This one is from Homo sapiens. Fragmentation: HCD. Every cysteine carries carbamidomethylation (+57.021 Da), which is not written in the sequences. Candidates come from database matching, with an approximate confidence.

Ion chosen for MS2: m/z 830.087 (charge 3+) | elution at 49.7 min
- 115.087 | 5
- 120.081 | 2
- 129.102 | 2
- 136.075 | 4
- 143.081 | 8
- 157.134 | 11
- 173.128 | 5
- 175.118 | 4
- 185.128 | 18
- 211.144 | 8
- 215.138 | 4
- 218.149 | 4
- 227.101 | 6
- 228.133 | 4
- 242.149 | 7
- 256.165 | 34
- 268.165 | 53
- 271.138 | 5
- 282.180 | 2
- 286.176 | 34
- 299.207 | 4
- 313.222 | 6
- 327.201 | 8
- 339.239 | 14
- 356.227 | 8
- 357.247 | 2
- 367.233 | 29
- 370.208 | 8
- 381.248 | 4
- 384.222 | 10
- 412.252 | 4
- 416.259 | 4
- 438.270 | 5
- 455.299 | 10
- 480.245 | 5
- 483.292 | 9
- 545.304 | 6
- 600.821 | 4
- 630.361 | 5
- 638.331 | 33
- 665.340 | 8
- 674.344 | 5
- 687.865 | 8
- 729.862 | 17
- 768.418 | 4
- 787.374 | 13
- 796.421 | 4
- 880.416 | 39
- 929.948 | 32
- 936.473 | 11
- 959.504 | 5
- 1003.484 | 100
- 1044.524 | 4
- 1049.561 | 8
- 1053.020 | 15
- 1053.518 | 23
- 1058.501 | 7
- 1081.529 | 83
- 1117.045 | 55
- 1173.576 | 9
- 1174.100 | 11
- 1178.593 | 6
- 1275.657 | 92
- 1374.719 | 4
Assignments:
1003.484,y15^2
1081.529,y17^2
1117.045,y18^2
880.416,y13^2
256.165,b3
929.948,y14^2
1053.518,y16^2 iso1
185.128,AL internal
729.862,y11^2
1053.020,y16^2
787.374,y12^2
157.134,AL-CO internal
455.299,a6
384.222,b5
1173.576,y19^2
483.292,b6
143.081,b2
327.201,b4
665.340,y10^2
356.227,a5
242.149,IQ internal
545.304,y4
115.087,a2
674.344,y5
630.361,b7
299.207,a4
416.259,y3
175.118,y1
1044.524,y8
228.133,AGV internal
600.821,y9^2
120.081,Imm-F
Candidate: AALAGVFVWDEERIQEEELQR (confidence 99%)
Modifications: none | Calculated mass: 2487.2394 Da | Share of listed intensity explained: 59% | Protein match: StAR-related lipid transfer protein 7, mitochondrial (STARD7, Q9NQZ5) | Species: Homo sapiens | Measured neutral mass: 2487.239 Da | Order taken from the database: I14-E16, L19-Q20